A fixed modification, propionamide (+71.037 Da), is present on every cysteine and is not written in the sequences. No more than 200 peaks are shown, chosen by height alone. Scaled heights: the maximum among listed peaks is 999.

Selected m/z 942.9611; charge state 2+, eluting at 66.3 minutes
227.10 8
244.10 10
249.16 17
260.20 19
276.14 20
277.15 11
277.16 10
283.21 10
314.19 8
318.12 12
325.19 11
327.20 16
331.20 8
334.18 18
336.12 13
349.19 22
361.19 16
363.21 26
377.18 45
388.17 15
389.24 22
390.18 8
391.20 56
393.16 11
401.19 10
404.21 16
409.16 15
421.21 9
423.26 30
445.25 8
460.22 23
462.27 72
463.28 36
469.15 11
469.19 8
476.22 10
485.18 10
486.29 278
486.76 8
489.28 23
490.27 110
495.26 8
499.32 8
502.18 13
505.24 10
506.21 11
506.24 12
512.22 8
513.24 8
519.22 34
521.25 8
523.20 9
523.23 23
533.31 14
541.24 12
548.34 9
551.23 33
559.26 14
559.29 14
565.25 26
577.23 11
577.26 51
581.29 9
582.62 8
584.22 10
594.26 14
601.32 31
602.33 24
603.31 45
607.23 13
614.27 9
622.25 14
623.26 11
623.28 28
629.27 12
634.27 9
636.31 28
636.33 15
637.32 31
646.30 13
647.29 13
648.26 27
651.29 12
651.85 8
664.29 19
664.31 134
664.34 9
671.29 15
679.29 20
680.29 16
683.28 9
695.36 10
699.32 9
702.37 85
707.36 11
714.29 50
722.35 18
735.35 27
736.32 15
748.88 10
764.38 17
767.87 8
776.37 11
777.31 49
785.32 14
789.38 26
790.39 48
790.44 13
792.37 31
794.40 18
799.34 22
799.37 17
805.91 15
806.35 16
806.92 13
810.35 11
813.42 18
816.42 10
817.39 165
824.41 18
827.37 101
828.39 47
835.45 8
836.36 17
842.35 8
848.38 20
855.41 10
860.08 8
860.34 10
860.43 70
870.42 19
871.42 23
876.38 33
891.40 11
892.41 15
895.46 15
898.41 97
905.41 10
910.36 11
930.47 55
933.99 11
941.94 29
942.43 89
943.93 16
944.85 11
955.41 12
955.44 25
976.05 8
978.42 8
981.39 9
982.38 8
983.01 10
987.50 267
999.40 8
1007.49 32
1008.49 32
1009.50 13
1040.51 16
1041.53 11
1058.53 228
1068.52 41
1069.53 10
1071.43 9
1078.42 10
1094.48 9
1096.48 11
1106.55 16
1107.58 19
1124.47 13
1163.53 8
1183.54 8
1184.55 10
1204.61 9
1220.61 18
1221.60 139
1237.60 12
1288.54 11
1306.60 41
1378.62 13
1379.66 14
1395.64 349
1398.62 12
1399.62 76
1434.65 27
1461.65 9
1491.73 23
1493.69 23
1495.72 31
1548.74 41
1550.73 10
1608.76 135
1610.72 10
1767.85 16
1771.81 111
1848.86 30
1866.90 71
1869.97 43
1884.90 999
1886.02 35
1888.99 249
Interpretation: LYGGVCYAGIDTDPELK
ID confidence: 99%
Could also be: -
Explained intensity: 55%; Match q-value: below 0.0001
Peak assignments:
| m/z | ion |
|---|---|
| 249.16 | a2 |
| 260.20 | y2 |
| 277.15 | b2 |
| 334.18 | b3 |
| 377.18 | int YGGV |
| 388.17 | int GGVC |
| 389.24 | y3 |
| 391.20 | b4 |
| 462.27 | a5 |
| 486.29 | y4 |
| 490.27 | b5 |
| 521.25 | y10-17^2 |
| 601.32 | y5 |
| 602.33 | y5 iso1 |
| 646.30 | b6-18 |
| 664.31 | b6 |
| 702.37 | y6 |
| 767.87 | y14-17^2 |
| 776.37 | y14^2 |
| 799.37 | y7-18 |
| 817.39 | y7 |
| 827.37 | b7 |
| 870.42 | a8 |
| 898.41 | b8 |
| 930.47 | y8 |
| 955.44 | b9 |
| 987.50 | y9 |
| 1040.51 | y10-18 |
| 1058.53 | y10 |
| 1068.52 | b10 |
| 1069.53 | b10 iso1 |
| 1183.54 | b11 |
| 1184.55 | b11 iso1 |
| 1221.60 | y11 |
| 1378.62 | y12-17 |
| 1395.64 | y12 |
| 1399.62 | b13 |
| 1608.76 | y15 |
| 1771.81 | y16 |
| 1884.90 | precursor |

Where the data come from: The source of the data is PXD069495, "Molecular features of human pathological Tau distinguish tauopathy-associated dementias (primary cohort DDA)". Sample organism: Homo sapiens. The sample: material: cerebral cortex; clinical group: chronic traumatic encephalopathy; extract: sarkosyl-insoluble fraction. Protease for the digest: trypsin. The instrument used was timsTOF Pro.